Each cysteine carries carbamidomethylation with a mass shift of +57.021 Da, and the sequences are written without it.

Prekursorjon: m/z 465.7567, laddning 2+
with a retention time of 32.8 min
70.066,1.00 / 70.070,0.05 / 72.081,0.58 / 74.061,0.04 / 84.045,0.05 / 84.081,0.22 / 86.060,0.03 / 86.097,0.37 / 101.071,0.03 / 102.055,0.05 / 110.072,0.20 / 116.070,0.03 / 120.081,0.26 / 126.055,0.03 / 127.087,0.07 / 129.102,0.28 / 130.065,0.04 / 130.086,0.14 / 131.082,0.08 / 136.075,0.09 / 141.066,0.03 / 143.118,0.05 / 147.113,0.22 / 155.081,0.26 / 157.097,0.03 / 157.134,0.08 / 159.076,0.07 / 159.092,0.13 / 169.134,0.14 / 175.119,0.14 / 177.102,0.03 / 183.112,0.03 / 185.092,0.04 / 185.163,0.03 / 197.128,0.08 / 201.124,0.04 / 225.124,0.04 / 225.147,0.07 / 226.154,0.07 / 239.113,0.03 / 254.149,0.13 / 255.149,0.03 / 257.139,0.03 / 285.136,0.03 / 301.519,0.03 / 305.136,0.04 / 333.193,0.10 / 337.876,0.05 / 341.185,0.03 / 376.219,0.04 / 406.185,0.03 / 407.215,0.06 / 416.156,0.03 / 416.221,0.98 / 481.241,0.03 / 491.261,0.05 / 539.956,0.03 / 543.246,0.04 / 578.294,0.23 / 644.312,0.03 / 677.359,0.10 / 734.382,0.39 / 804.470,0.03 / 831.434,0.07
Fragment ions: 147.11 -> y(1) +K, 333.19 -> y(2) +W, 491.26 -> y(4) +GT, 578.29 -> y(5) +S, 677.36 -> y(6) +V, 734.38 -> y(7) +G, 831.43 -> y(8) +P, 416.22 -> y(8)(2+), 197.13 -> b(2) +VP, 254.15 -> b(3) +G, 129.10 -> y(1)-H2O, 130.09 -> y(1)-NH3, 407.22 -> y(8)-H2O(2+), 169.13 -> a(2), 226.15 -> a(3), 127.09 -> int PG-CO, 131.08 -> int GT-CO, 141.07 -> int GT-H2O, 155.08 -> int PG, 157.10 -> int GV, 159.08 -> int GT, 70.07 -> imm P, 72.08 -> imm V, 74.06 -> imm T, 84.08 -> imm K-NH3, 159.09 -> imm W
Match: VPGVSGTWK
Chance of being right: 99%
Modifications: none | Precursor mass error: +1.9 ppm | Explained intensity: 71% | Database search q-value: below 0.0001 | Species: Streptomyces peucetius | Precursor neutral mass: 929.499 Da | Residues the ladder does not order: G6-T7

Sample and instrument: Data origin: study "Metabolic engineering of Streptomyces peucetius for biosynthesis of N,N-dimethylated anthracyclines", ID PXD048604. Organism of origin: Streptomyces peucetius subsp. caesius. Enzyme: trypsin. Which instrument and fragmentation? Q Exactive HF and HCD.